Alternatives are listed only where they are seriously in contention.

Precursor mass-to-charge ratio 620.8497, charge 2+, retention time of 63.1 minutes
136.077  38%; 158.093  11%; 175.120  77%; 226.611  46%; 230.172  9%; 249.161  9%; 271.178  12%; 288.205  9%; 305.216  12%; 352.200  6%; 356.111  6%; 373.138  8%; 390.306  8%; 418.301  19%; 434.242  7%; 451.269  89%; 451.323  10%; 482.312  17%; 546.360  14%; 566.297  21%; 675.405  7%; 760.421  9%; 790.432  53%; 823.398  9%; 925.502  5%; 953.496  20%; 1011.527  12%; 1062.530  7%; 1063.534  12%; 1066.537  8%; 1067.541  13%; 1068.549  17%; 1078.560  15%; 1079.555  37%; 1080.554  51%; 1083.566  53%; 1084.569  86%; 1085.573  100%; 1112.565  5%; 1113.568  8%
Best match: (tmtpro)-IQEDYLR
Conf.: 0.99
Modified residues: a TMTpro tag on the N-terminus
Formula: C49[13C]7H90N12[15N]2O17
Explained intensity: 44%
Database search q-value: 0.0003
Order not fixed by the main ion series: none
Fragment ions: 451.269 [y3+]; 175.120 [y1+]; 790.432 [b4+]; 136.077 [Imm-Y]; 566.297 [y4+]; 953.496 [b5+]; 418.301 [b1+]; 546.360 [b2+]; 271.178 [y2-NH3+]; 305.216 [whole tag]; 158.093 [y1-NH3+]; 823.398 [y6+]; 288.205 [y2+]; 390.306 [a1+]; 373.138 [internal QED]; 675.405 [b3+]; 434.242 [y3-NH3+]; 925.502 [a5+]

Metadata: The material is from Mus musculus. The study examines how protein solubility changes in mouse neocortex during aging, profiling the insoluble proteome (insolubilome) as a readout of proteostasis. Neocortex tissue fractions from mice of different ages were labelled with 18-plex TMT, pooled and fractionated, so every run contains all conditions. Recorded for this sample: run type: fraction series; material: neocortex; fraction: basic pH fraction 54. Proteins were proteolysed with trypsin. The mass spectrometer used was Orbitrap Exploris 480, with HCD as the fragmentation method.